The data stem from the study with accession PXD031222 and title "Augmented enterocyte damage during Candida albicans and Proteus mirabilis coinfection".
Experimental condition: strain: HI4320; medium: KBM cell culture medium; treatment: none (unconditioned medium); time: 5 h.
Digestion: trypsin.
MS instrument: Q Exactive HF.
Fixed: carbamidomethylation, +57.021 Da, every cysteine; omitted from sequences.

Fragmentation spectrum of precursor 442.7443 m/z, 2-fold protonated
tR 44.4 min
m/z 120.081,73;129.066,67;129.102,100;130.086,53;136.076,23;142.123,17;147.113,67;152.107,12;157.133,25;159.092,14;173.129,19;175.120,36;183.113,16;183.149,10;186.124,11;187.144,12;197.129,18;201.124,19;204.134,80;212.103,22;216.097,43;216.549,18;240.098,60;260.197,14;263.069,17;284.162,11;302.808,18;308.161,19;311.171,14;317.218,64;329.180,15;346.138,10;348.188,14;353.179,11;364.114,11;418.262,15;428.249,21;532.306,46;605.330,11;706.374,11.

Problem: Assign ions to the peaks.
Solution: y1-H2O = 129.102, y1-NH3 = 130.086, y1 = 147.113, y2-H2O = 186.124, y2 = 204.134, a2 = 212.103, b2 = 240.098, int. QLS-H2O = 311.171, y3 = 317.218, int. QLS = 329.180, b3 = 353.179, y4-NH3 = 428.249, y5 = 532.306

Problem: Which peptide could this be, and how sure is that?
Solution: (-17.03)-QQLSQLGK, very high, 99%